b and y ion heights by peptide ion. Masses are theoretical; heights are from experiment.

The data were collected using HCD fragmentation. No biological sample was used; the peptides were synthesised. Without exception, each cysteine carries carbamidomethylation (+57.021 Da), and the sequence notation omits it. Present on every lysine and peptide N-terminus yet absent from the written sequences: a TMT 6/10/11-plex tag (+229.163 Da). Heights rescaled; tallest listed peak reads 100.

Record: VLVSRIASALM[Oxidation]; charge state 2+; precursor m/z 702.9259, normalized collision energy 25
166.053; 30 <y1> / 279.137; 21 <y2> / 329.239; 45 <b1> / 350.174; 3 <y3>
392.766; 5 <b5(2+)> / 437.206; 4 <y4> / 442.323; 17 <b2> / 449.308; 5 <b6(2+)>
484.826; 6 <b7(2+)> / 528.342; 5 <b8(2+)> / 541.391; 13 <b3> / 563.861; 13 <b9(2+)>
620.403; 100 <b10(2+)> / 864.461; 10 <y8> / 963.529; 16 <y9> / 968.645; 7 <b7>
1076.613; 44 <y10> / 1126.715; 7 <b9> / 1239.799; 18 <b10>

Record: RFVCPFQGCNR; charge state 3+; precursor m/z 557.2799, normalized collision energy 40
175.119; 100 <y1> / 193.639; 47 <b1(2+)> / 267.173; 21 <b2(2+)> / 289.162; 18 <y2>
316.708; 23 <b3(2+)> / 386.271; 21 <b1> / 396.723; 73 <b4(2+)> / 445.249; 36 <b5(2+)>
449.193; 6 <y3> / 506.214; 98 <y4> / 518.784; 45 <b6(2+)> / 533.340; 8 <b2>
582.813; 30 <b7(2+)> / 611.324; 23 <b8(2+)> / 632.408; 23 <b3> / 634.273; 83 <y5>
781.341; 56 <y6> / 792.439; 10 <b4> / 878.394; 92 <y7> / 1036.560; 12 <b6>
1038.424; 12 <y8> / 1137.493; 7 <y9> / 1284.561; 9 <y10>

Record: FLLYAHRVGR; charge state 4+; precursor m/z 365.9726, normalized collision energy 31
175.119; 12 <y1> / 208.794; 2 <y5(3+)> / 232.140; 3 <y2> / 244.159; 3 <y4(2+)>
286.828; 3 <y7(3+)> / 312.688; 20 <y5(2+)> / 331.209; 9 <y3> / 348.207; 54 <y6(2+)>
377.239; 73 <b1> / 429.738; 100 <y7(2+)> / 486.280; 19 <y8(2+)> / 490.323; 68 <b2>
603.407; 16 <b3> / 766.470; 1 <b4>

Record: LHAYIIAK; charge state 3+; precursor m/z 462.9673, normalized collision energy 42
240.660; 91 <b2(2+)> / 276.179; 30 <b3(2+)> / 343.254; 54 <b1> / 357.710; 5 <b4(2+)>
376.276; 48 <y1> / 447.313; 91 <y2> / 480.313; 100 <b2> / 551.350; 79 <b3>
560.397; 43 <y3> / 673.481; 8 <y4> / 714.414; 17 <b4> / 827.498; 1 <b5>
836.544; 2 <y5>

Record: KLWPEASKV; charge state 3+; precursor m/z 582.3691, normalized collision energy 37
294.218; 27 <b1(2+)> / 350.760; 68 <b2(2+)> / 443.799; 100 <b3(2+)> / 475.344; 14 <y2>
556.847; 23 <b5(2+)> / 562.376; 18 <y3> / 587.428; 18 <b1> / 592.366; 7 <b6(2+)>
633.413; 33 <y4> / 635.882; 5 <b7(2+)> / 700.512; 12 <b2> / 762.456; 15 <y5>
859.509; 87 <y6> / 886.591; 12 <b3> / 1045.588; 7 <y7> / 1112.687; 3 <b5>
1158.672; 3 <y8> / 1183.724; 2 <b6>